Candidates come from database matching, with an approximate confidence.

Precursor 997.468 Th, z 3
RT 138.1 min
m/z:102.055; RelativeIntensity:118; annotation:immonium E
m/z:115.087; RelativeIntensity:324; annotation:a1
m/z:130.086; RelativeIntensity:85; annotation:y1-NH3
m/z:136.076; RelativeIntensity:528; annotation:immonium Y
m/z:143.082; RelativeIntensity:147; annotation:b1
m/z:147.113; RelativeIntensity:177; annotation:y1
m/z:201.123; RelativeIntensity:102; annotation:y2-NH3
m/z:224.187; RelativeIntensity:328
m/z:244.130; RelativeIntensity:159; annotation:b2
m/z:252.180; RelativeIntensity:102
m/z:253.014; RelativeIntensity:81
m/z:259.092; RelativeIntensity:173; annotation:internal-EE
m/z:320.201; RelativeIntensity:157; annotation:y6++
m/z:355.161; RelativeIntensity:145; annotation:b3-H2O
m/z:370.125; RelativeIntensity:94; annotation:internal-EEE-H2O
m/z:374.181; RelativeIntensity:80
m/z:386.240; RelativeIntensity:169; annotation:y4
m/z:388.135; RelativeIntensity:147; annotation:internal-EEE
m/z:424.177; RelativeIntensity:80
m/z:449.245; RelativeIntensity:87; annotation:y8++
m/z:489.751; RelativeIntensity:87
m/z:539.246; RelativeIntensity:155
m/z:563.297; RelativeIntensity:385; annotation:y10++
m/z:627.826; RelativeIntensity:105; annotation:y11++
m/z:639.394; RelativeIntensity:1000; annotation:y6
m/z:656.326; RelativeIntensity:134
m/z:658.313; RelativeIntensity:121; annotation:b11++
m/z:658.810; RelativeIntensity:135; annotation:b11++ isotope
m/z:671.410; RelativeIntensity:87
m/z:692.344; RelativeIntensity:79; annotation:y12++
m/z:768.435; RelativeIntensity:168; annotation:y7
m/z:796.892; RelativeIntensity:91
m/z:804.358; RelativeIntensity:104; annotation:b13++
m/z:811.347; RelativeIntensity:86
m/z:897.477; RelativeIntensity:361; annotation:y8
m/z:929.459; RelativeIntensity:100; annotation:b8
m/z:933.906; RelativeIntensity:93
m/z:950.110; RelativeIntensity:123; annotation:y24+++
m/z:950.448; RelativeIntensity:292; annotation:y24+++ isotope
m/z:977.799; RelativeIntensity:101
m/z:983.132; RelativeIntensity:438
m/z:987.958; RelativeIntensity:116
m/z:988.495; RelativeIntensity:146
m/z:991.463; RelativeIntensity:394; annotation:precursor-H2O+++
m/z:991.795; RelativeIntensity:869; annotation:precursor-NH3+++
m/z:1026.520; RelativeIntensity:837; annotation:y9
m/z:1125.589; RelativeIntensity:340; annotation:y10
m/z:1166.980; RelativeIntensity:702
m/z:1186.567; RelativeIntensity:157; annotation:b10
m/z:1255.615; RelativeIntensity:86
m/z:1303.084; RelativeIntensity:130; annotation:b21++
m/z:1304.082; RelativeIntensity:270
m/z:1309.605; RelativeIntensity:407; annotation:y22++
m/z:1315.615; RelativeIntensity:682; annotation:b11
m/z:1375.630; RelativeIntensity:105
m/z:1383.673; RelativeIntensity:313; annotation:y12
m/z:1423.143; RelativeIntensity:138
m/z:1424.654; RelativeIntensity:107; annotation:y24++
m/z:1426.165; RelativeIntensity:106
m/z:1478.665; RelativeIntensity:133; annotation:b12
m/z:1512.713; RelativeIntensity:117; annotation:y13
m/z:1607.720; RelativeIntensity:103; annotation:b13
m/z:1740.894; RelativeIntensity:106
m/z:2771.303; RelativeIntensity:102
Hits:
1) (carb)-VTEGTIREEQEYEEEVEEEPRPAAK 0.99
Modified residues: carbamylation on the N-terminus
Elemental formula: C125H196N34O51
Calculated monoisotopic mass: 2989.3789 Da
Share of listed intensity explained: 73%
Backbone bonds with an ion: 16 of 24
From protein: Band 4.1-like protein 2 (EPB41L2, O43491)
Residues: 762-786
Taxon: Homo sapiens
Neutral mass: 2989.382 Da
Residues the ladder does not order: G4-E8, E9-Q10, P20-R21, P22-A24

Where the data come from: Material from Homo sapiens was analysed. Sample conditions: material: cells; strain: 143B.TK- and its rho0 derivative (mixed); method: SILAC labelling, Q Exactive; silac mix: rho0 cells versus parental 143B.TK- cells. Proteins were cut into peptides with trypsin. The spectra were recorded with HCD fragmentation.